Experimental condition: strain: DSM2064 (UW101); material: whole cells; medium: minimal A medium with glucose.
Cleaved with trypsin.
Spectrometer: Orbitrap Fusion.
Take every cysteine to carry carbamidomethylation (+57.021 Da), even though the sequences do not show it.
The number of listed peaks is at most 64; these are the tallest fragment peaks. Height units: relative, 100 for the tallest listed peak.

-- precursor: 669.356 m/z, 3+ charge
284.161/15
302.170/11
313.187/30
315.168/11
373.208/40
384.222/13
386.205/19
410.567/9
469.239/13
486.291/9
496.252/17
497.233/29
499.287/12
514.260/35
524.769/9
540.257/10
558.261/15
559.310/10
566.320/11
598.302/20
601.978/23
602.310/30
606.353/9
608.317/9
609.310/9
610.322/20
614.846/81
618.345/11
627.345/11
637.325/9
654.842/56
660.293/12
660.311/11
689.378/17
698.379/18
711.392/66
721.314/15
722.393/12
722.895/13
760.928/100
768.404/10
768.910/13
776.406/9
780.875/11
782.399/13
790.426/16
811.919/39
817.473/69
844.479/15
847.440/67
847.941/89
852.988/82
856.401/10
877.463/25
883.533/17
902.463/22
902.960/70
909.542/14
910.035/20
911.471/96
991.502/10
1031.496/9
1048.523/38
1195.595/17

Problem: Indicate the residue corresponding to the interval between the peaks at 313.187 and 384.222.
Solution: Here the gap is 71.035, a match for alanine (A) with its residue mass of 71.037.

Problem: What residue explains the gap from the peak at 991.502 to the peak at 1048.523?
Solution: Taking the difference yields 57.021, in agreement with glycine (G), residue mass 57.021.

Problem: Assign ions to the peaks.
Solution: b(3)+ (313.187), internal SNI (315.168), b(4)+ (384.222), internal ASNI (386.205), y(4)-NH3+ (486.291), y(9)++ (496.252), y(10)++ (524.769), y(11)++ (598.302), y(5)+ (618.345), y(12)++ (654.842), y(6)+ (689.378), b(7)+ (698.379), y(13)++ (711.392), y(14)++ (768.404), y(14)++ M+1 (768.910), y(7)+ (790.426), y(15)++ (811.919), y(16)++ (847.440), y(16)++ M+1 (847.941), y(8)+ (877.463), y(17)-H2O++ (902.463), y(17)-NH3++ (902.960), y(17)++ (911.471), y(9)+ (991.502), y(10)-NH3+ (1031.496), y(10)+ (1048.523), y(11)+ (1195.595)

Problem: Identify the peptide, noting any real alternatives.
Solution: AIQASNILFGNSTADDLKK, probability 99%

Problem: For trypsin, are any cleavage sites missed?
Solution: The count is 1, after K18.